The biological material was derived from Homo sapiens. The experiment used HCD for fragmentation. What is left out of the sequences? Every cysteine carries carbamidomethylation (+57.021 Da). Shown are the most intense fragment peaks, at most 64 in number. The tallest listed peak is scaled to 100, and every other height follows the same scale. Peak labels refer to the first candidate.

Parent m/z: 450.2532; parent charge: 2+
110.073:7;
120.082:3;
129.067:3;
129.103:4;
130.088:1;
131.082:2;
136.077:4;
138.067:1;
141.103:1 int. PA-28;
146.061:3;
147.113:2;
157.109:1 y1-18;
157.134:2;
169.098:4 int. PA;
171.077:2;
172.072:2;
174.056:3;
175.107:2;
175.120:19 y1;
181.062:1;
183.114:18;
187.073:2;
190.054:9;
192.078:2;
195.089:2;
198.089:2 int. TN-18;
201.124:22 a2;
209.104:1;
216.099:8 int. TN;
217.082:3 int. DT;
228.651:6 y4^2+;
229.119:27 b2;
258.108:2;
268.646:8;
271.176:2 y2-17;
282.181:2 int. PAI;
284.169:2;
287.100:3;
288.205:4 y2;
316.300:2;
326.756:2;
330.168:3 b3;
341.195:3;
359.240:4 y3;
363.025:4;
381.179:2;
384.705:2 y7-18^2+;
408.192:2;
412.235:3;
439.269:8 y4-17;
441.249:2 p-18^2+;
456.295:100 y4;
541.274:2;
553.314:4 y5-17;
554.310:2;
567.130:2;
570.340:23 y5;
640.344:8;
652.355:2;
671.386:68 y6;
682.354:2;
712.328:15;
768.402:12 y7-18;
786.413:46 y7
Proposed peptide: LDTNPAIR (0.99)
Mods: none | Elemental formula: C38H66N12O13 | Explained intensity: 73% | Backbone bonds with an ion: 7 of 7 | Taxon: Homo sapiens | Observed mass: 898.492 Da | Order taken from the database: none